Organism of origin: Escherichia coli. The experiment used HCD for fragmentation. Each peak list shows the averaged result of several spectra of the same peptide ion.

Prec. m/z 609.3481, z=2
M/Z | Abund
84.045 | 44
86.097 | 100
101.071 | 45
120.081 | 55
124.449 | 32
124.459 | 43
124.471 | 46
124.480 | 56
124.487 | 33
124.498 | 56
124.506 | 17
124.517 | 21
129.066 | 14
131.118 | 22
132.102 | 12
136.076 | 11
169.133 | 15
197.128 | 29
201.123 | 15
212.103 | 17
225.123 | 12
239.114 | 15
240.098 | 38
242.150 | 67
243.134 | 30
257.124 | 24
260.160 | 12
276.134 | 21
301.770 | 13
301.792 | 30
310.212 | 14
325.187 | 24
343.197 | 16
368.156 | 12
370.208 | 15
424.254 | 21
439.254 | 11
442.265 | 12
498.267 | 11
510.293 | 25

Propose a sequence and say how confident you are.
LQTVLFQQQL (firm)

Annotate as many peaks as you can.
84.045,Q-17 immonium
86.097,L/I immonium
101.071,Q immonium
120.081,F immonium
132.102,y1
225.123,b2-17
242.150,b2
243.134,y2-17
260.160,y2
325.187,b3-18
343.197,b3
370.208,y3-18
424.254,b4-18
442.265,b4
498.267,y4-18

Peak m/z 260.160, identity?
The peak at m/z 260.160 comes from y2, that is, the last 2 residues (QL), charge 1+.

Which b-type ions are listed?
b2, b3 and b4.